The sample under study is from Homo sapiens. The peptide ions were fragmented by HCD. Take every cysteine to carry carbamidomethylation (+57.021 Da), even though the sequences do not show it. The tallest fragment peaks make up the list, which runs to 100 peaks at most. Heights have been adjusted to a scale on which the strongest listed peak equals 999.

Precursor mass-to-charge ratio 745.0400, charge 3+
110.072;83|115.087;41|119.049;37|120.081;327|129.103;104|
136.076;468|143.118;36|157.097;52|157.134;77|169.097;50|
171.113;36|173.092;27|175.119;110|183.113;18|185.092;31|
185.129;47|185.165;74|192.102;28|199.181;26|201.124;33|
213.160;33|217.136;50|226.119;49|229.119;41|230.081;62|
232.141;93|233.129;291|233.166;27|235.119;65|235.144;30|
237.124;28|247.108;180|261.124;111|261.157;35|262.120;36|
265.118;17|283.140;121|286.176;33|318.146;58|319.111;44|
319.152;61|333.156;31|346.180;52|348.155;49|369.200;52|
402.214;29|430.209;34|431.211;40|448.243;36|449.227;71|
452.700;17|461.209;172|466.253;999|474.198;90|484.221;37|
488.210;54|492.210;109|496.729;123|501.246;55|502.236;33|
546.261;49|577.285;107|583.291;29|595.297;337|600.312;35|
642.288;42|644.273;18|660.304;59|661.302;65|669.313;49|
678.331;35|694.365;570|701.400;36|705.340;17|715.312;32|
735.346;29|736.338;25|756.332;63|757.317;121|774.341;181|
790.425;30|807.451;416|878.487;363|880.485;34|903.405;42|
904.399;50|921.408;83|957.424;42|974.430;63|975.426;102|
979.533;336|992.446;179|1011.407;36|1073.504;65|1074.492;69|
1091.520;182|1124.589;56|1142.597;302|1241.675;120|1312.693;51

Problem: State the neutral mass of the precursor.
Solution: 2232.098 Da, i.e. (m/z − 1.00728) × 3.

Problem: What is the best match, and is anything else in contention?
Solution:
#1 PYSGSPANFAVYTALVEPHGR (almost certain)

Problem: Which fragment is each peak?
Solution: 466.253 y4, 694.365 y6, 136.076 imm(Y), 807.451 y7, 878.487 y8, 595.297 y5, 979.533 y9, 120.081 imm(F), 1142.597 y10, 233.129 a2, 1091.520 b11, 774.341 b8, 247.108 internal-YT-H2O, 992.446 b10, 757.317 b8-NH3, 283.140 internal-PAN, 1241.675 y11, 261.124 b2, 175.119 y1, 492.210 b5, 577.285 y5-H2O, 975.426 b10-NH3, 232.141 y2, 474.198 b5-H2O, 921.408 b9, 110.072 imm(H), 157.134 internal-AL-CO, 185.165 internal-LV-CO, 449.227 y4-NH3, 1074.492 b11-NH3, 1073.504 b11-H2O, 235.119 internal-PH, 756.332 b8-H2O, 974.430 b10-H2O, 660.304 b7, 1124.589 y10-H2O, 501.246 internal-PANFA, 369.200 y3, 157.097 internal-SP-CO, 1312.693 y12, 169.097 internal-PA, 348.155 b3, 185.129 internal-AL, 903.405 b9-H2O, 642.288 b7-H2O, 229.119 internal-VE, 171.113 internal-AV, 143.118 internal-AV-CO, 448.243 y4-H2O, 262.120 internal-NF, 600.312 internal-PANFAV, 430.209 internal-PANF, 286.176 internal-TAL, 213.160 internal-LV, 201.124 internal-VE-CO, 185.092 internal-SP, 333.156 internal-ANF, 790.425 y7-NH3, 237.124 internal-YT-CO, 173.092 internal-TA, 265.118 internal-YT

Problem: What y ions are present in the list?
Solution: y1, y2, y3, y4, y5, y6, y7, y8, y9, y10, y11 and y12.

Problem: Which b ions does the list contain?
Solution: b2, b3, b5, b7, b8, b9, b10 and b11.